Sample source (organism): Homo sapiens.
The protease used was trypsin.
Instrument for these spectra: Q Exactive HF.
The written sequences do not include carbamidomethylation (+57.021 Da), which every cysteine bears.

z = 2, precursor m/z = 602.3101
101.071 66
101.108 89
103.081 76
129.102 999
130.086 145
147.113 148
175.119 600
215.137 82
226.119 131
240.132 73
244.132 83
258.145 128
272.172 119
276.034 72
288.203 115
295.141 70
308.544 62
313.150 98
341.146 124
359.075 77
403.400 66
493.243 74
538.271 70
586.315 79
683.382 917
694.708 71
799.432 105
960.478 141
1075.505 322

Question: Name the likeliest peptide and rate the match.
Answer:
1. KDNYPQSVPR: 0.99

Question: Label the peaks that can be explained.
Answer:
  101.071 immonium Q
  101.108 a1
  175.119 y1
  226.119 b2-18
  244.132 b2
  272.172 y2
  295.141 PQS-18 internal
  313.150 PQS internal
  341.146 b3-17
  538.271 y9^2
  683.382 y6
  960.478 y8
  1075.505 y9

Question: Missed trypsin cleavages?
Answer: Missed cleavage count: 1; located after K1.

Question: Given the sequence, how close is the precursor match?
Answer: The deviation from the calculated m/z of 602.3095 is +1.0 ppm.